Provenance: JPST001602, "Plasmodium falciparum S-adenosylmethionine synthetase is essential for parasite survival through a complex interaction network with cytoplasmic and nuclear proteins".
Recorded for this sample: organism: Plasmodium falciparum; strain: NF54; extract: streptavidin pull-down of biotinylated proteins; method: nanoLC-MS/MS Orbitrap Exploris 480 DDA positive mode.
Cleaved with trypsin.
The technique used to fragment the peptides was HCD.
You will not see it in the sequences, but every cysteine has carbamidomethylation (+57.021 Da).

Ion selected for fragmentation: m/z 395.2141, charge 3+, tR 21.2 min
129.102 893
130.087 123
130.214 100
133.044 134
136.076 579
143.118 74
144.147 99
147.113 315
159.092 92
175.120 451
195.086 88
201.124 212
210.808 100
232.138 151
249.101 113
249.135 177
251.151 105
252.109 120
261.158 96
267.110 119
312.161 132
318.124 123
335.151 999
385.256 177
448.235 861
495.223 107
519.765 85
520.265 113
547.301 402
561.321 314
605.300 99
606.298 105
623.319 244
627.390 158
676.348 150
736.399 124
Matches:
#1 KHELDLICR (very high)
Mods: only the fixed ones; Chemical formula: C50H86N16O15S; Theoretical neutral mass: 1182.6179 Da; Error: +2.1 ppm; Share of listed intensity explained: 50%; Stretches of unproven order: K1-L4
Peak labels:
133.044  imm C(cam)
175.120  y1
249.101  internal HE-H2O
249.135  b2-NH3
267.110  internal HE
312.161  b5++
318.124  y2-NH3
335.151  y2
448.235  y3
495.223  internal HELD
561.321  y4
605.300  b5-H2O
623.319  b5
676.348  y5
736.399  b6